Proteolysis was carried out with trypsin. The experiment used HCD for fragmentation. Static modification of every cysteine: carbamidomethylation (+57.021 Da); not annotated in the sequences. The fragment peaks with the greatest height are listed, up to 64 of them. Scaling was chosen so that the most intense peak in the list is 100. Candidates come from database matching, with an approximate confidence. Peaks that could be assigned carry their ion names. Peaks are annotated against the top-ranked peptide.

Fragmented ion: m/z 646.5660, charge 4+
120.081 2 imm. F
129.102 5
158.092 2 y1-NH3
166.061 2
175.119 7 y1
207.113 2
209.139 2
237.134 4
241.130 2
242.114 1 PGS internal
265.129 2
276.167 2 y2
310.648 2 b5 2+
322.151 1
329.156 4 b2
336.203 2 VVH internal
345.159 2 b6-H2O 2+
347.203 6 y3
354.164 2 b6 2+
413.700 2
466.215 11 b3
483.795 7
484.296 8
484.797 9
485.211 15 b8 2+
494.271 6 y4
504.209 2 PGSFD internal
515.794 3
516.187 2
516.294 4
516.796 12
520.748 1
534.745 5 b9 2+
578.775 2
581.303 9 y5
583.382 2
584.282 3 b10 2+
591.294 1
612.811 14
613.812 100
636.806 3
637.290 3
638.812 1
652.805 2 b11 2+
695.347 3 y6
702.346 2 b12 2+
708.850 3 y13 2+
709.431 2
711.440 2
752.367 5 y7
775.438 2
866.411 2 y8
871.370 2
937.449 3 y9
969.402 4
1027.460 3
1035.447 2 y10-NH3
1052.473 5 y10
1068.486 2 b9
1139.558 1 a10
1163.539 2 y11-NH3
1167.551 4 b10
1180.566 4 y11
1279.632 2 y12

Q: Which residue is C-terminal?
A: Arginine, written R.

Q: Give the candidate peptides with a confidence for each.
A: [Carbamyl]-ERHPGSFDVVHVKDANGNSFATR
Probability correct: 0.99
Other possibilities: none

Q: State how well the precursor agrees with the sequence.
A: The expected m/z is 646.5666, making the error -1.0 ppm.

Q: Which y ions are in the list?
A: y1, y2, y3, y4, y5, y6, y7, y8, y9, y10, y11, y12 and y13.

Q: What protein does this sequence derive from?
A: Small ribosomal subunit protein eS4, X isoform (RPS4X, P62701), residues 199 to 221 (not unique: other genes encoding it, 1).